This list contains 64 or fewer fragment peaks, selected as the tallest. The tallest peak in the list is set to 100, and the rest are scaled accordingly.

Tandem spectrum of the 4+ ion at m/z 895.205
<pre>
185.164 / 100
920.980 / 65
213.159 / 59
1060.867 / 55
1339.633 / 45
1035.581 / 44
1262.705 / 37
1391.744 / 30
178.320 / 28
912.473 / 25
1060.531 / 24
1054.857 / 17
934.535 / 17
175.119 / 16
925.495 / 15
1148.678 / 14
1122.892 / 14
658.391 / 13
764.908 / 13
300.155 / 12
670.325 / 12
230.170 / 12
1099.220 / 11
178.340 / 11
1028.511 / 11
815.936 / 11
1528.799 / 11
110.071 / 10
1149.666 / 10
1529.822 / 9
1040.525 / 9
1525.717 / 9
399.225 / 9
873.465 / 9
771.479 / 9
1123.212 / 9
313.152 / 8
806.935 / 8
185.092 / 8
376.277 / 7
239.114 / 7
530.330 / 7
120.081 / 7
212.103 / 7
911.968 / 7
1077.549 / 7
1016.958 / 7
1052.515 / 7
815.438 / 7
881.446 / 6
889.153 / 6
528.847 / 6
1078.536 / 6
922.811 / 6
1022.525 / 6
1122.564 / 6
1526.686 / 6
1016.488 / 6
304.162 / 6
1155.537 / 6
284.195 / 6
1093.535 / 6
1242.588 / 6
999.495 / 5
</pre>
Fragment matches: 175.119: y1 +R; 304.162: y2 +E; 530.330: y4 +LL; 658.391: y5 +Q; 771.479: y6 +L; 934.535: y7 +Y; 1035.581: y8 +T; 1148.678: y9 +L; 1262.705: y10 +N; 1391.744: y11 +E; 1528.799: y12 +H; 764.908: y12^2+; 815.438: y13^2+ +T; 920.980: y15^2+ +PN; 1060.531: y25^3+; 1122.564: y27^3+ +AD; 213.159: b2 +VL; 284.195: b3 +A; 399.225: b4 +D; 806.935: y13-NH3^2+; 911.968: y15-H2O^2+; 912.473: y15-NH3^2+; 1016.488: b17-H2O^2+; 185.164: a2; 185.092: internal-PS; 212.103: internal-PN; 239.114: internal-TH; 300.155: internal-LAD; 313.152: internal-PNT; 110.071: immonium H; 120.081: immonium F; 230.170: intact tag; 815.936: y13^2+ iso1; 1060.867: y25^3+ iso1; 1122.892: y27^3+ iso1
Candidate: VLADPSDDTK(+229.16)GFFDPNTHENLTYLQLLER
Confidence: 99%
Molecular formula: C157[13C]4H246N39[15N]O52
Matched intensity: 70%
Neutral mass: 3576.791 Da
Residues whose order the peaks leave open: V1-L2, P5-D14, P15-N16

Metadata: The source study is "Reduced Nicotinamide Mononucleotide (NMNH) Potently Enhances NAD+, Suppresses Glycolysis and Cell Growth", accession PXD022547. The origin of the sample is Homo sapiens. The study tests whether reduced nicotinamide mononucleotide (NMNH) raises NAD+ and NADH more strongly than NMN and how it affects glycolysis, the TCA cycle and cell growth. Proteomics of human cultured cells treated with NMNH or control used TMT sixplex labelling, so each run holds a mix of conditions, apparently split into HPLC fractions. Sample details: material: cultured cells. The digestion used trypsin. Fragmentation was carried out by HCD, with Orbitrap Fusion Lumos as the instrument.